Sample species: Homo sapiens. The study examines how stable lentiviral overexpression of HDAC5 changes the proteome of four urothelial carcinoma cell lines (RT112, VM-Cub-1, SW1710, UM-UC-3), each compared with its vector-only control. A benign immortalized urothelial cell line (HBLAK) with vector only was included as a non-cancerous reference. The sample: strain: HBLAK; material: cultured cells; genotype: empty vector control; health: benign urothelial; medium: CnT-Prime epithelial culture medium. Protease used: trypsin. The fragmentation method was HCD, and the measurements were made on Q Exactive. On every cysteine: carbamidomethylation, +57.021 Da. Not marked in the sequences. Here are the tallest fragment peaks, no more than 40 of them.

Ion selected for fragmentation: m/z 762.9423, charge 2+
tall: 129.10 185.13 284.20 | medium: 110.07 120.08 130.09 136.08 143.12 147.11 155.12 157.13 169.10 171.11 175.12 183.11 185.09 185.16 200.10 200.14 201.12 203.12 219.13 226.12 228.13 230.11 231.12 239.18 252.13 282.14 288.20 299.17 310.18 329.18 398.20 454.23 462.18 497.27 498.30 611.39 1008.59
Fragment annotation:
  201.12 y2-H2O
  219.13 y2
  329.18 y3-H2O
  611.39 b7
  1008.59 b11
Shortlist:
* LKAGVAAPATQVAQVT (uncertain, 60%)
Measured neutral mass: 1523.870 Da